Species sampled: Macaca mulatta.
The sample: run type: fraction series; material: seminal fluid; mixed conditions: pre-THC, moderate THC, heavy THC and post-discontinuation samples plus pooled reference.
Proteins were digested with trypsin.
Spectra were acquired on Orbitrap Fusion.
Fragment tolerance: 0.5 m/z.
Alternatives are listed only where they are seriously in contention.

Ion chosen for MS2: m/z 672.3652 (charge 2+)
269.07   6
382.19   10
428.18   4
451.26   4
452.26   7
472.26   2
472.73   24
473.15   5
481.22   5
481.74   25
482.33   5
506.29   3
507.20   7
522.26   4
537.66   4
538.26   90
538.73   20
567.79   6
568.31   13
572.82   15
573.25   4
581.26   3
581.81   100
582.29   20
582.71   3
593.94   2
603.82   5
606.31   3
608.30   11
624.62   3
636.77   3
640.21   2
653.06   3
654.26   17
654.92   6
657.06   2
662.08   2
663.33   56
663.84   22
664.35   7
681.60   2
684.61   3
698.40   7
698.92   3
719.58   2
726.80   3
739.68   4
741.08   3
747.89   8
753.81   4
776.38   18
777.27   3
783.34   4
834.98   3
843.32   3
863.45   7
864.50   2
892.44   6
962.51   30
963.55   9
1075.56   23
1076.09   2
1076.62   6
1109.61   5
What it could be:
#1 (tmtpro)-M(ox)GPGLSVLSY - very high
Modifications: a TMTpro tag on the N-terminus and oxidation on M1
Elemental formula: C54[13C]7H99N11[15N]2O18S
Calculated monoisotopic mass: 1342.7127 Da
Error: +2.3 ppm
Bond coverage: 6 of 9
Neutral mass: 1342.716 Da
Cleavage: one end was not made by the enzyme
Stretches of unproven order: G2-P3, G4-L5, S9-Y10
Fragment matches: {"269.07": "y2", "382.19": "y3", "568.31": "y5", "892.44": "y9", "452.26": "b1", "606.31": "b3", "776.38": "b5", "863.45": "b6", "962.51": "b7", "1075.56": "b8", "777.27": "b5 isotope", "864.50": "b6 isotope", "963.55": "b7 isotope"}